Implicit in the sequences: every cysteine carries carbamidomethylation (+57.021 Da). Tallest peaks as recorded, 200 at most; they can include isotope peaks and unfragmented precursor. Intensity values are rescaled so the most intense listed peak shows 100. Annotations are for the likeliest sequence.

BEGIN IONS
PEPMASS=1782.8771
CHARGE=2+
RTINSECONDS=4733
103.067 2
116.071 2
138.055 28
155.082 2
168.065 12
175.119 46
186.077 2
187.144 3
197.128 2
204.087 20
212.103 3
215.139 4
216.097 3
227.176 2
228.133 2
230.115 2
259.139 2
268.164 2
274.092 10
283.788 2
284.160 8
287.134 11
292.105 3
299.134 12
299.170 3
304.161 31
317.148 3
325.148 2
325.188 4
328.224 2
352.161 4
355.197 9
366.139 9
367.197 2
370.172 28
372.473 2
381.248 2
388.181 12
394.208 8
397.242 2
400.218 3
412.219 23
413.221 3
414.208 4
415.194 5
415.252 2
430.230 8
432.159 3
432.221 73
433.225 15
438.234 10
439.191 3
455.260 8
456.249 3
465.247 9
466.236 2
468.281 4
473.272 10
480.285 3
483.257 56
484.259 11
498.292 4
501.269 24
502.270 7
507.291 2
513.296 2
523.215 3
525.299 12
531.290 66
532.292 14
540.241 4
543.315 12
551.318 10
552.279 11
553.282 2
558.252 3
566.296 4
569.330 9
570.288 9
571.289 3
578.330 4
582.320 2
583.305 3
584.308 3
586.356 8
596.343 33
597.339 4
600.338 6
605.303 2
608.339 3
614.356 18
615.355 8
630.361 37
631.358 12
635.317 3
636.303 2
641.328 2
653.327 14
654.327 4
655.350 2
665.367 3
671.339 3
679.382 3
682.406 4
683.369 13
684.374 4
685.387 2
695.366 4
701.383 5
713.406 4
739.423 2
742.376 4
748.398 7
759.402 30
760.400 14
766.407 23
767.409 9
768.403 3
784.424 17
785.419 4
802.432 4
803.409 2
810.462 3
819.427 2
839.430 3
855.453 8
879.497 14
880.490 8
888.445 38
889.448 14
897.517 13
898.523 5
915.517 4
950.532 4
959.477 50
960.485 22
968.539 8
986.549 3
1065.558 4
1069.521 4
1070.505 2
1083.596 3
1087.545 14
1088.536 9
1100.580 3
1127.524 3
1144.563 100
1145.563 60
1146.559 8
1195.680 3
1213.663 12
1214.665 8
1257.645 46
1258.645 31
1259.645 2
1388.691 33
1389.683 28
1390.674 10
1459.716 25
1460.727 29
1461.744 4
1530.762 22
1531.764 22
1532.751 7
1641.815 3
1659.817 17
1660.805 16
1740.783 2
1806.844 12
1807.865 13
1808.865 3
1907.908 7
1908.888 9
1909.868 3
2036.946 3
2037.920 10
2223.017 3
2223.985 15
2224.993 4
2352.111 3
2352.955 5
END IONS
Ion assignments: 175.12 y1, 304.16 y2, 432.22 y3, 531.29 y4, 630.36 y5, 759.40 y6, 888.45 y7, 959.48 y8, 1087.55 y9, 1144.56 y10, 1257.65 y11, 1388.69 y12, 1459.72 y13, 1530.76 y14, 1659.82 y15, 1806.84 y16, 1907.91 y17, 2036.95 y18, 2223.02 y20, 2352.11 y21, 216.10 b3, 287.13 b4, 388.18 b5, 501.27 b6, 614.36 b7, 701.38 b8, 802.43 b9, 915.52 b10, 986.55 b11, 1100.58 b12, 1213.66 b13, 414.21 y3-H2O, 415.19 y3-NH3, 742.38 y6-NH3, 1069.52 y9-H2O, 1070.51 y9-NH3, 1127.52 y10-NH3, 1641.82 y15-H2O, 370.17 b5-H2O, 483.26 b6-H2O, 596.34 b7-H2O, 683.37 b8-H2O, 784.42 b9-H2O, 897.52 b10-H2O, 968.54 b11-H2O, 1195.68 b13-H2O, 259.14 a4, 473.27 a6, 586.36 a7, 187.14 internal TI-CO, 197.13 internal TI-H2O, 212.10 internal GAT-H2O, 215.14 internal TI, 227.18 internal IL, 228.13 internal NL, 230.12 internal GAT, 299.17 internal LAN, 317.15 internal SGAT, 328.22 internal TIL, 400.22 internal TLAN, 456.25 internal EVVQ, 433.23 y3 13C, 484.26 b6-H2O 13C, 502.27 b6 13C, 532.29 y4 13C, 615.36 b7 13C, 631.36 y5 13C, 684.37 b8-H2O 13C, 760.40 y6 13C, 889.45 y7 13C, 898.52 b10-H2O 13C, 960.49 y8 13C, 1145.56 y10 13C, 1146.56 y10 13C2, 1214.67 b13 13C, 1258.65 y11 13C, 1259.65 y11 13C2, 1389.68 y12 13C, 1390.67 y12 13C2, 1460.73 y13 13C, 1531.76 y14 13C
Interpretation: ASGATILSTLANLEGEETFEAAMLGQAEEVVQER 99%
Monoisotopic mass: 3563.7301 Da
Error: +2.7 ppm
Explained intensity: 69%
Cleavages seen: 30 of 33
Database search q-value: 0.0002
Protein: T-complex protein 1 subunit alpha (TCP1, P17987)
Protein positions: 322-355
Observed mass: 3563.740 Da

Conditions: Taxonomy: Homo sapiens. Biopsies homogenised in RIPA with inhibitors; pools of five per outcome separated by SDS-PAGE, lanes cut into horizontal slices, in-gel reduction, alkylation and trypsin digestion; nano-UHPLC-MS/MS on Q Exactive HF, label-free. The sample: run type: fraction series; material: kidney cortex biopsy, pooled; fraction: gel slice 12. Digested with trypsin. Instrument used: Q Exactive HF.